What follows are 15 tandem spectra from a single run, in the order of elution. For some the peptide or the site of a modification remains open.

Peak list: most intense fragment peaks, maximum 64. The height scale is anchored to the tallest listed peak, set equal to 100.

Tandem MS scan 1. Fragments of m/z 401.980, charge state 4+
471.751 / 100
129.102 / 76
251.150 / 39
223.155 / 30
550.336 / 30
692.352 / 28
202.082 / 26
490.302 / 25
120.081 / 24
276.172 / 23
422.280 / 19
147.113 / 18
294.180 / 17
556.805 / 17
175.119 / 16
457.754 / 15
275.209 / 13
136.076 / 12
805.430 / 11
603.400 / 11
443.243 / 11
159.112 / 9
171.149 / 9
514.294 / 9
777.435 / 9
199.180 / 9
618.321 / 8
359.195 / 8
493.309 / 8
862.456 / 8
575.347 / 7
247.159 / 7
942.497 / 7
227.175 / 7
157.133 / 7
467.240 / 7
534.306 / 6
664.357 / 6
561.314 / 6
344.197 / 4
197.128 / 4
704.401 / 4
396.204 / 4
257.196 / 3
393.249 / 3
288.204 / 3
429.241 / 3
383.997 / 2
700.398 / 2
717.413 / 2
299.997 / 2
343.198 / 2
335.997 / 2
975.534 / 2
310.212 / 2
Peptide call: HLYFRPAGIGAFKK
Probability correct: 0.99
Mods: none
Chemical formula: C78H117N21O16
Protein's organism: Caenorhabditis elegans
Order not fixed by the main ion series: H1-L2, Y3-R5, P6-A7
Peaks accounted for:
mz,ion
147.113,y(1)
275.209,y(2)
422.280,y(3)
493.309,y(4)
247.159,y(4) 2+
550.336,y(5)
251.150,b(2)
359.195,b(5) 2+
443.243,b(7) 2+
942.497,b(8)
471.751,b(8) 2+
556.805,b(10) 2+
129.102,y(1)-H2O
257.196,y(2)-H2O
396.204,b(3)-H2O
223.155,a(2)
276.172,int. FK
467.240,int. YFR
120.081,imm. F
136.076,imm. Y

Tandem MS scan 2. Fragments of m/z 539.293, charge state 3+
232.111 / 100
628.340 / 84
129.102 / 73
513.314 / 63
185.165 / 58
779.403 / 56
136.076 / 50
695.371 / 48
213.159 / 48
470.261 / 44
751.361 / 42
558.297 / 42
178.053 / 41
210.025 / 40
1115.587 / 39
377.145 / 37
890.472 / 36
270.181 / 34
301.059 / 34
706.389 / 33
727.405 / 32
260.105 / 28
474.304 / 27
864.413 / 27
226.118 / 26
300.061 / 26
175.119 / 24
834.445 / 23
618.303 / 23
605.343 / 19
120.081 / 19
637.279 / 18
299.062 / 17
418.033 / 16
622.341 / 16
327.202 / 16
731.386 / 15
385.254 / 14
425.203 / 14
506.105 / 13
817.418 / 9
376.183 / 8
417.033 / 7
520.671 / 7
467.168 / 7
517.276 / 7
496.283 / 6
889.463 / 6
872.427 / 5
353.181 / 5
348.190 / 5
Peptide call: C[Carbamidomethyl]VIKPQYVDQIPR
Probability correct: 0.99
Mods: carbamidomethylation on C1
Chemical formula: C72H118N20O20S
Protein's organism: Caenorhabditis elegans
Order not fixed by the main ion series: C1-V2, P5-Q6, I11-P12
Peaks accounted for:
mz,ion
175.119,y(1)
385.254,y(3)
513.314,y(4)
628.340,y(5)
727.405,y(6)
890.472,y(7)
1115.587,y(9)
558.297,y(9) 2+
622.341,y(10) 2+
260.105,b(2)
889.463,b(7)
496.283,y(4)-NH3
872.427,b(7)-NH3
232.111,a(2)
517.276,int. KPQY
136.076,imm. Y

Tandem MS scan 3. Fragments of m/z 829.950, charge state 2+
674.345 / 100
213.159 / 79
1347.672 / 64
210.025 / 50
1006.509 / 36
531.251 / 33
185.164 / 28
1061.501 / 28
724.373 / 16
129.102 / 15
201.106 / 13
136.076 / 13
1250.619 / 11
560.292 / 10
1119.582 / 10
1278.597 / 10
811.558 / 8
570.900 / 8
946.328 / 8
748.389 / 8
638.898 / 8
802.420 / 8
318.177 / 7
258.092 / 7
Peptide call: IVVPMLGEDTESIKK
Probability correct: 0.90
Mods: none
Chemical formula: C73H127N17O24S
Protein's organism: Caenorhabditis elegans
Order not fixed by the main ion series: I1-V2, G7-K15
Peaks accounted for:
mz,ion
1006.509,y(9)
1119.582,y(10)
560.292,y(10) 2+
1250.619,y(11)
1347.672,y(12)
674.345,y(12) 2+
213.159,b(2)
129.102,y(1)-H2O
802.420,y(7)-H2O
748.389,b(14)-NH3 2+
185.164,a(2)

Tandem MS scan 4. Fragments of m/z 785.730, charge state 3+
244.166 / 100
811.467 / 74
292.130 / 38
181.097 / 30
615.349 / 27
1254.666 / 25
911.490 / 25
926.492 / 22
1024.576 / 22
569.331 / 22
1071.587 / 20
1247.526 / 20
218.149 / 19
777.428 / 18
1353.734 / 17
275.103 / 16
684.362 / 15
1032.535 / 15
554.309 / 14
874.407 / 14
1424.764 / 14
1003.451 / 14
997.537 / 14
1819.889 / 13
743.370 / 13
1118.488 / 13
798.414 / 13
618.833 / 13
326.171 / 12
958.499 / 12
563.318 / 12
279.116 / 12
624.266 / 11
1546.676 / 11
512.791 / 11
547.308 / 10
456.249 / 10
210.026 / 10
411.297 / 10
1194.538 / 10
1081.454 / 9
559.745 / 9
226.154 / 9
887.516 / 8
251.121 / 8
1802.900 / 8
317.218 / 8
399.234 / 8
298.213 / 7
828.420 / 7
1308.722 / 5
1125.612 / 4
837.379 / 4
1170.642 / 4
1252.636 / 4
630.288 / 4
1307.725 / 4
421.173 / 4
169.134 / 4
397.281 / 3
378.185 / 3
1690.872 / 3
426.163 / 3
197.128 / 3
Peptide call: YQENAEALQHVLFNQPIDPK via the M+1 peak
Probability correct: 0.90
Mods: none
Chemical formula: C106H160N28O33
Order not fixed by the main ion series: Y1-Q2, N4-Q9, F13-Q15, P16-D18, P19-K20
Peaks accounted for:
mz,ion
244.166,y(2)
569.331,y(5)
958.499,y(8)
1071.587,y(9)
1170.642,y(10)
1307.725,y(11)
292.130,b(2)
421.173,b(3)
226.154,y(2)-H2O
275.103,b(2)-NH3
326.171,int. PID
1308.722,y(11) iso1
Looks chimeric with: RIEGLDNLITEVAK (2+), giving y(2) 218.149, y(3) 317.218, b(3) 399.234, y(5) 547.308, b(7) 798.414, y(8) 887.516, b(8) 911.490, b(9) 1024.576, b(11) 1254.666, b(12) 1353.734

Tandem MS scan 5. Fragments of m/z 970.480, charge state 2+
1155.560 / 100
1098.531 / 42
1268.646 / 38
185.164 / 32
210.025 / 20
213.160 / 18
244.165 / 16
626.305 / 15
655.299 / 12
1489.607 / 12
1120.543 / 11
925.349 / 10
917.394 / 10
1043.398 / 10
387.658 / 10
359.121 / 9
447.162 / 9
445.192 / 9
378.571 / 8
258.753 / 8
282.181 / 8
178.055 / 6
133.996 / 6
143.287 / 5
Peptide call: SLDENLLGPEVFHMNPK
Probability correct: 0.90
Mods: none
Chemical formula: C86H134N22O27S
Protein's organism: Caenorhabditis elegans
Order not fixed by the main ion series: S1-E4, N5-L6, P9-F12, H13-N15, P16-K17
Peaks accounted for:
mz,ion
244.165,y(2)
626.305,y(5)
1098.531,y(9)
1155.560,y(10)
1268.646,y(11)
445.192,b(4)
655.299,b(6)-NH3
359.121,int. DEN

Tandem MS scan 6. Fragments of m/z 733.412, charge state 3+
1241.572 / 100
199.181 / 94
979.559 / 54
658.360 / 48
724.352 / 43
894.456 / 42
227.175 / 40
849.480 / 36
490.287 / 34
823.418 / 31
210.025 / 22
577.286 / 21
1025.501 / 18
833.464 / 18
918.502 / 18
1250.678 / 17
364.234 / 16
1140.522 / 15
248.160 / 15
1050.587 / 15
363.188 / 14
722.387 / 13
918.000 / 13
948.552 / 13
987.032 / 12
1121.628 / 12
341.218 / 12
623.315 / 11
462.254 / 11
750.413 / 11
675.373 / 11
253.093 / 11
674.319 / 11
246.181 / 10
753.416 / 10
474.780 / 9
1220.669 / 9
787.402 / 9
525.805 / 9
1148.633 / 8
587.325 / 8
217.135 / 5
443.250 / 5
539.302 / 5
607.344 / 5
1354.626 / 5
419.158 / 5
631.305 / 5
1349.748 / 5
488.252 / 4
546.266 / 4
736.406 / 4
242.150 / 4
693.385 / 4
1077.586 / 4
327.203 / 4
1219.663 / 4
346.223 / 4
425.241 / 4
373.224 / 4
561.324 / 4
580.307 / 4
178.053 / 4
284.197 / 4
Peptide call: LLHDTIGVVEAAPFKDVFVK
Probability correct: 0.99
Mods: none
Chemical formula: C104H164N24O28
Protein's organism: Caenorhabditis elegans
Order not fixed by the main ion series: D4-T5, P13-K15, D16-F18, V19-K20
Peaks accounted for:
mz,ion
246.181,y(2)
607.344,y(5)
979.559,y(8)
490.287,y(8) 2+
1050.587,y(9)
525.805,y(9) 2+
1121.628,y(10)
561.324,y(10) 2+
1250.678,y(11)
1349.748,y(12)
675.373,y(12) 2+
753.416,y(14) 2+
918.000,y(17) 2+
227.175,b(2)
364.234,b(3)
580.307,b(5)
693.385,b(6)
750.413,b(7)
849.480,b(8)
425.241,b(8) 2+
948.552,b(9)
474.780,b(9) 2+
1077.586,b(10)
539.302,b(10) 2+
1148.633,b(11)
1219.663,b(12)
346.223,b(3)-H2O
199.181,a(2)
253.093,int. HD
373.224,int. PFK
488.252,int. PFKD
918.502,y(17) 2+ iso1

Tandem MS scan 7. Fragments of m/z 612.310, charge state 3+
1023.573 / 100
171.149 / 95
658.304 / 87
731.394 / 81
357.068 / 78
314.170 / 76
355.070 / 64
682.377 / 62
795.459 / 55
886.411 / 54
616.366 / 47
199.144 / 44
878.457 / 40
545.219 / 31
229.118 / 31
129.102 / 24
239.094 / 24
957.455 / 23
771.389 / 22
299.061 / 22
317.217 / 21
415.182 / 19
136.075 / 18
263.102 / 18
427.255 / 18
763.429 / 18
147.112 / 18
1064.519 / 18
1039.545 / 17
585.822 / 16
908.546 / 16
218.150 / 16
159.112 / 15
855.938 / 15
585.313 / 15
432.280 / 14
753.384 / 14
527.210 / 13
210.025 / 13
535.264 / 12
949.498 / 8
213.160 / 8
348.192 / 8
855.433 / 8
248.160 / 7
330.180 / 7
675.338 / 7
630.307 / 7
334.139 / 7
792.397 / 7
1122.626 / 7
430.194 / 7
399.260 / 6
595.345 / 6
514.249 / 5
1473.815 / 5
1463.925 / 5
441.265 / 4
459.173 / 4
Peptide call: KADDDILDAFDAEVVAK
Probability correct: 0.99
Mods: none
Chemical formula: C80H127N19O30
Protein's organism: Caenorhabditis elegans
Order not fixed by the main ion series: K1-D4, A12-V14
Peaks accounted for:
mz,ion
147.112,y(1)
218.150,y(2)
317.217,y(3)
159.112,y(3) 2+
616.366,y(6)
731.394,y(7)
878.457,y(8)
949.498,y(9)
1064.519,y(10)
430.194,b(4)
545.219,b(5)
658.304,b(6)
771.389,b(7)
886.411,b(8)
957.455,b(9)
129.102,y(1)-H2O
399.260,y(4)-NH3
527.210,b(5)-H2O
753.384,b(7)-H2O
630.307,a(6)
334.139,int. DAF
415.182,int. DAEV
459.173,int. DDDI
Looks chimeric with: VVDLISYIATK (2+), giving b(2) 199.144, y(2) 248.160, b(3) 314.170, b(4) 427.255, y(4) 432.280, y(5) 595.345, y(6) 682.377, y(7) 795.459, y(8) 908.546, y(9) 1023.573

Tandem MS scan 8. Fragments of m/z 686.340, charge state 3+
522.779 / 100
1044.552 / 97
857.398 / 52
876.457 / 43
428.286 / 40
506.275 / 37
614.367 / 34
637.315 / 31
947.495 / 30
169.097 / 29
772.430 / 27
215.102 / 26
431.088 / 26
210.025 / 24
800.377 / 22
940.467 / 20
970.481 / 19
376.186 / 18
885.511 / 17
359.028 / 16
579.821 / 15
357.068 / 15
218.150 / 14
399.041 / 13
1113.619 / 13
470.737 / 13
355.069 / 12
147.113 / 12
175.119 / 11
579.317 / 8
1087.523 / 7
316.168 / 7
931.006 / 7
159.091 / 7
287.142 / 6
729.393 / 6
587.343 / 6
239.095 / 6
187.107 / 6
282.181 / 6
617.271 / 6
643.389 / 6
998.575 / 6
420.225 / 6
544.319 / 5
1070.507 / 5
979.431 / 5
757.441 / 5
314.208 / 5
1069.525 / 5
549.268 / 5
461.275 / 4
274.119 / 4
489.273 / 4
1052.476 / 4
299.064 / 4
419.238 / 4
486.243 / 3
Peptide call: IGTSGILDNSELGYMSMIR
Probability correct: 0.90
Mods: none
Chemical formula: C87H145N23O30S2
Protein's organism: Caenorhabditis elegans
Order not fixed by the main ion series: I1-E11, M17-I18
Peaks accounted for:
mz,ion
175.119,y(1)
419.238,y(3)
506.275,y(4)
637.315,y(5)
800.377,y(6)
857.398,y(7)
970.481,y(8)
1087.523,b(11)
940.467,b(10)-H2O
1070.507,b(11)-NH3
Looks chimeric with: VDIPAFDWPIAK (2+), giving y(1) 147.113, b(2) 215.102, y(2) 218.150, y(4) 428.286, y(5) 614.367, y(6) 729.393, y(7) 876.457, y(8) 947.495, y(9) 1044.552

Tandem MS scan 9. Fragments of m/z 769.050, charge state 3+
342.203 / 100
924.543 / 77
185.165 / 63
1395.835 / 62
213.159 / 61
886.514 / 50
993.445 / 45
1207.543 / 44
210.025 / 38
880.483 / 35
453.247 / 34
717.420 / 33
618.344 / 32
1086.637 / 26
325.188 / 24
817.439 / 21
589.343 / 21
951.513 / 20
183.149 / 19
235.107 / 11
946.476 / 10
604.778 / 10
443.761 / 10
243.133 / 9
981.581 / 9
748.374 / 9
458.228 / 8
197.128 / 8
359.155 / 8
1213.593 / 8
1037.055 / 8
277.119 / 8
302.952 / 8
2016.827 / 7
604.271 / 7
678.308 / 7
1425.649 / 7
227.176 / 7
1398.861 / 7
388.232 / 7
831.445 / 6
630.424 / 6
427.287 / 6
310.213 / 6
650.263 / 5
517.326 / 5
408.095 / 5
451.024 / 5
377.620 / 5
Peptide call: MVFHYSDIVDFAYVTQEIK
Probability correct: 0.90
Mods: none
Chemical formula: C108H157N23O31S
Protein's organism: Caenorhabditis elegans
Order not fixed by the main ion series: M1-Y5, S6-I8, T15-K19
Peaks accounted for:
mz,ion
618.344,y(5)
717.420,y(6)
880.483,y(7)
951.513,y(8)
1213.593,y(10)
678.308,b(5)
993.445,b(8)
1207.543,b(10)
604.271,b(10) 2+
1425.649,b(12)
359.155,int. TQE

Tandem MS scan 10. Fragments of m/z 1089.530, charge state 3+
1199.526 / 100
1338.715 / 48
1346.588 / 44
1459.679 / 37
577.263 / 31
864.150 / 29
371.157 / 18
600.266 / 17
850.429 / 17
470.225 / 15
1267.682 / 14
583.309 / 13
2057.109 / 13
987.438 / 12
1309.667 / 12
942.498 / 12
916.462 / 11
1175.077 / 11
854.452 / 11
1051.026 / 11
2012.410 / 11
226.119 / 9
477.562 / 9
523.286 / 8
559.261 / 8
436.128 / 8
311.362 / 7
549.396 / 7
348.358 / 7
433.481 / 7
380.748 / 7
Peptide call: SHLFVSGTLPDIAPGSEVIFPDYEEEYVR
Probability correct: 0.90
Mods: none
Chemical formula: C150H220N34O48
Protein's organism: Caenorhabditis elegans
Order not fixed by the main ion series: S1-L9, P10-I12, P14-V18, P21-D22, Y23-R29
Peaks accounted for:
mz,ion
987.438,y(7)
1199.526,y(9)
600.266,y(9) 2+
1346.588,y(10)
1459.679,y(11)
942.498,b(9)
1267.682,b(12)
1338.715,b(13)
226.119,int. APG
371.157,int. PGSE
470.225,int. PGSEV
583.309,int. PGSEVI

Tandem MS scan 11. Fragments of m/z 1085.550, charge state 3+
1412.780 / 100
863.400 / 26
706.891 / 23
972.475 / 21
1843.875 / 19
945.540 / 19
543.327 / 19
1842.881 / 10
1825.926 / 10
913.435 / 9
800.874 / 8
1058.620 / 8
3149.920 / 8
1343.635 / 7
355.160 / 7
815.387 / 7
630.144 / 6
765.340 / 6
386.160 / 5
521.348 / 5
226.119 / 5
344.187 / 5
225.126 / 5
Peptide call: [Acetyl]-SITKDTHFPSDEELTVPQEITLSTPWLK
Probability correct: 0.90
Mods: acetylation on the N-terminus
Chemical formula: C147H228N34O49
Protein's organism: Caenorhabditis elegans
Order not fixed by the main ion series: S1-F8, P9-E13, L14-V16, P17-E19, T21-T24, P25-K28
Peaks accounted for:
mz,ion
543.327,y(4)
945.540,y(8)
1058.620,y(9)
1412.780,y(12)
706.891,y(12) 2+
972.475,b(8)
765.340,b(13) 2+
1842.881,b(16)
225.126,b(2)-H2O
863.400,b(15)-H2O 2+
913.435,b(16)-NH3 2+
226.119,int. PQ
355.160,int. PQE
1843.875,b(16) iso1

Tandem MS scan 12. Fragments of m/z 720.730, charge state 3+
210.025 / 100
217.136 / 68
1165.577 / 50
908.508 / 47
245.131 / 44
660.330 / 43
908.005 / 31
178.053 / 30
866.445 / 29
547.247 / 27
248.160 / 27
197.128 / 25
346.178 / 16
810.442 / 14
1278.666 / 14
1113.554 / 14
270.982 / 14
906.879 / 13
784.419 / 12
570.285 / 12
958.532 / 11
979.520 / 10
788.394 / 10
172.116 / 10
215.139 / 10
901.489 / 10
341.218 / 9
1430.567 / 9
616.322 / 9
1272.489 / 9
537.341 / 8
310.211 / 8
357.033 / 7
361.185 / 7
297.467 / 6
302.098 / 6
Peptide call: MLTPVINLLGEINNFKDTK
Probability correct: 0.90
Mods: none
Chemical formula: C97H162N24O29S
Protein's organism: Caenorhabditis elegans
Order not fixed by the main ion series: M1-L2, P4-L8, G10-E11, N13-D17, T18-K19
Peaks accounted for:
mz,ion
248.160,y(2)
866.445,y(7)
979.520,y(8)
1165.577,y(10)
1278.666,y(11)
908.005,y(16) 2+
958.532,y(17) 2+
245.131,b(2)
346.178,b(3)
217.136,a(2)
310.211,int. PVI
341.218,int. INL
537.341,int. PVINL
908.508,y(16) 2+ iso1

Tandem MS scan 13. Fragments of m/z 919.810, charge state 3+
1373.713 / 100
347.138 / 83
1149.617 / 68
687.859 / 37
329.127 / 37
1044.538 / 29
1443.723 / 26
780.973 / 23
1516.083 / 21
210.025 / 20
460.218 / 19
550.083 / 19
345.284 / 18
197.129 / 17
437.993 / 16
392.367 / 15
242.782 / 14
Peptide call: C[Carbamidomethyl]SVLPISANDTLIPVMDAVKEELSR
Probability correct: 0.60
Runners-up: another sequence or form, probability 0.40
Peaks accounted for:
mz,ion
1373.713,y(12)
1044.538,y(19) 2+
1149.617,y(21) 2+
347.138,b(3)
460.218,b(4)
329.127,b(3)-H2O
197.129,int. PV

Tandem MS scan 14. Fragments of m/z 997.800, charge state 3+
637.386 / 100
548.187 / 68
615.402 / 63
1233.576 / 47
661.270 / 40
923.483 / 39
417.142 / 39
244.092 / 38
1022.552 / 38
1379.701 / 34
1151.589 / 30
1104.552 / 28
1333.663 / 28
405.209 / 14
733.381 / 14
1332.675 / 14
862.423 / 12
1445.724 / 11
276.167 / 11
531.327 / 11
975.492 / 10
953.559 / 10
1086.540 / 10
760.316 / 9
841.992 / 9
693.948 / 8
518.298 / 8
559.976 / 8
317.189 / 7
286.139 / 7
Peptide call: FTTQEDYEELGEAVDLEVYELLETR
Probability correct: 0.90
Mods: none
Chemical formula: C132H199N29O50
Protein's organism: Caenorhabditis elegans
Order not fixed by the main ion series: F1-V14, D15-L16, Y19-L21, T24-R25
Peaks accounted for:
mz,ion
276.167,y(2)
405.209,y(3)
518.298,y(4)
923.483,y(7)
1022.552,y(8)
1151.589,y(9)
1379.701,y(11)
286.139,int. AVD

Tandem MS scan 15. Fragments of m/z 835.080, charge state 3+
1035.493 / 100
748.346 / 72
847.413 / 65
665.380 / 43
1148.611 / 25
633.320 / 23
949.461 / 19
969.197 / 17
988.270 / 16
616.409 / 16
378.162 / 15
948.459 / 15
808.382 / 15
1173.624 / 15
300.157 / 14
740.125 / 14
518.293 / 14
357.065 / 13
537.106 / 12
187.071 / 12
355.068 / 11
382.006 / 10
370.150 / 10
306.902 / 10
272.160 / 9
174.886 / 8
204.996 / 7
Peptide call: DALFDVFVATEFLSTVDDETIR
Probability correct: 0.90
Mods: none
Chemical formula: C113H171N25O39
Protein's organism: Caenorhabditis elegans
Order not fixed by the main ion series: D1-A2, F4-F7, V8-L13, E19-R22
Peaks accounted for:
mz,ion
518.293,y(4)
633.320,y(5)
748.346,y(6)
847.413,y(7)
948.459,y(8)
1035.493,y(9)
187.071,b(2)
300.157,b(3)
808.382,b(7)
272.160,a(3)
378.162,int. TEF

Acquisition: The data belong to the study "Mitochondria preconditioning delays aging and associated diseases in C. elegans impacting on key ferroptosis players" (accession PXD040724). Material from Caenorhabditis elegans was analysed. The study asks whether mild iron depletion, through frataxin silencing or the iron chelator bipyridine, protects C. elegans against hypoxia-, age- and proteotoxicity-induced neuromuscular decline, possibly by counteracting ferroptosis. Proteomics of worm lysates was used to examine the mechanism. About 4000 worms per sample lysed with a TissueLyser II, in-solution tryptic digestion, micro-SPE clean-up, LC-MS/MS on a Q Exactive. Conditions of this sample: material: whole worms; extract: tryptic digest of worm lysate. Proteolytic enzyme: trypsin. The mass spectrometer used for acquisition was Q Exactive.